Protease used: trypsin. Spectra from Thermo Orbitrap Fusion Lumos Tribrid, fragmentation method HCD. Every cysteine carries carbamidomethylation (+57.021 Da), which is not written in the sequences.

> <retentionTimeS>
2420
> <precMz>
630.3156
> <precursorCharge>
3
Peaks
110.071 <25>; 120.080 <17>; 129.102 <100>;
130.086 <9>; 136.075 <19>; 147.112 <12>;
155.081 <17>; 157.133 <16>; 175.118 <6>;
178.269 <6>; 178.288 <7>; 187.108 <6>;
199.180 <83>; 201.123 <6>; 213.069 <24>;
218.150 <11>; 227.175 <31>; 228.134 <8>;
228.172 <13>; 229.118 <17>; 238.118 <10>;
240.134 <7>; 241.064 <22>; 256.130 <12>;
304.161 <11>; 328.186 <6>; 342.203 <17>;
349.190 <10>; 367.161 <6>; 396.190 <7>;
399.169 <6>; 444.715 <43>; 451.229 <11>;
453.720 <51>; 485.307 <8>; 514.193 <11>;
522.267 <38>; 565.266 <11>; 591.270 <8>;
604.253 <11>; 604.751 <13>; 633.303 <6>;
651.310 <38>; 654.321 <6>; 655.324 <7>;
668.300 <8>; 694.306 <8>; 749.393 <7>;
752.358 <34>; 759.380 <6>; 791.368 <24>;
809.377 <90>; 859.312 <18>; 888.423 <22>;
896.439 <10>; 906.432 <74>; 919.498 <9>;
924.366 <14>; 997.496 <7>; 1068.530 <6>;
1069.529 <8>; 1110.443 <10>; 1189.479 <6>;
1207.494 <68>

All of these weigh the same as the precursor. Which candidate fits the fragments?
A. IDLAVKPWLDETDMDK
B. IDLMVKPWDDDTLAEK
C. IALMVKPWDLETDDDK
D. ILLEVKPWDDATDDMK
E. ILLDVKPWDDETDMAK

ILLDVKPWDDETDMAK, labeled E.

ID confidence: 0.99
Fragment matches: 129.102 is y1-H2O, 130.086 is y1-NH3, 147.112 is y1, 199.180 is a2, 201.123 is y2-NH3, 218.150 is y2, 227.175 is b2, 328.186 is internal LDV, 342.203 is internal LLD, 349.190 is y3, 399.169 is internal PWD, 514.193 is internal PWDD, 565.266 is y5, 604.253 is y10++, 604.751 is y10++ iso1, 654.321 is b11-NH3++, 668.300 is y11++, 694.306 is y6, 888.423 is y15++, 924.366 is y8, 1110.443 is y9, 1189.479 is y10-H2O, 1207.494 is y10